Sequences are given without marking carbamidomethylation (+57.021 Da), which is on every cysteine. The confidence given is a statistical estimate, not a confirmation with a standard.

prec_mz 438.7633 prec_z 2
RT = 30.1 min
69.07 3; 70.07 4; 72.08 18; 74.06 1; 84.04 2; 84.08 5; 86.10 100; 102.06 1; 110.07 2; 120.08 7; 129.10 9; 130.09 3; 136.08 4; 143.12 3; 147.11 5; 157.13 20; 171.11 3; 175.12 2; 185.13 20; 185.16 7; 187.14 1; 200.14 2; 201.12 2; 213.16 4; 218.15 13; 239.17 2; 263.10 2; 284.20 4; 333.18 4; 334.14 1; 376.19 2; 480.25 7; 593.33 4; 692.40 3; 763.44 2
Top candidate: IAVIFDAK
Confidence in the match: 0.99
Modified residues: none
Formula: C42H69N9O11
Error: +0.4 ppm
Cleavages seen: 7 of 7
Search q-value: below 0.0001
From protein: DNA polymerase I (polA, B6EPK8)
Location: 58-65
Protein's organism: Aliivibrio salmonicida
Annotation:
72.08	imm V
84.08	imm K-NH3
86.10	imm L/I
120.08	imm F
129.10	y1-H2O
130.09	y1-NH3
143.12	int(AV-CO)
147.11	y1
157.13	a2
171.11	int(AV)
185.13	b2
185.16	int(VI-CO)
200.14	y2-H2O
201.12	y2-NH3
213.16	int(VI)
218.15	y2
263.10	int(FD)
284.20	b3
333.18	y3
334.14	int(FDA)
376.19	int(IFD)
480.25	y4
593.33	y5
692.40	y6
763.44	y7

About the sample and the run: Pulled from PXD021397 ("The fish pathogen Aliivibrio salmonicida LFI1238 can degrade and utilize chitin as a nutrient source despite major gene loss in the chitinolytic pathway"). Sample from Aliivibrio salmonicida LFI1238. Cultures in minimal medium with 1% beta-chitin harvested at mid-exponential phase; supernatant, pellet and chitin-bound fractions; BugBuster lysis, TCA precipitation, short SDS-gel cleanup, in-gel trypsin digestion, C18 ZipTip; label-free LC-MS/MS on Q Exactive. Sample conditions: strain: LFI1238; medium: minimal medium with 1% beta-chitin as sole carbon source; time: mid-exponential phase. Digested with trypsin. Peptides were fragmented with HCD and the spectra were recorded on Q Exactive.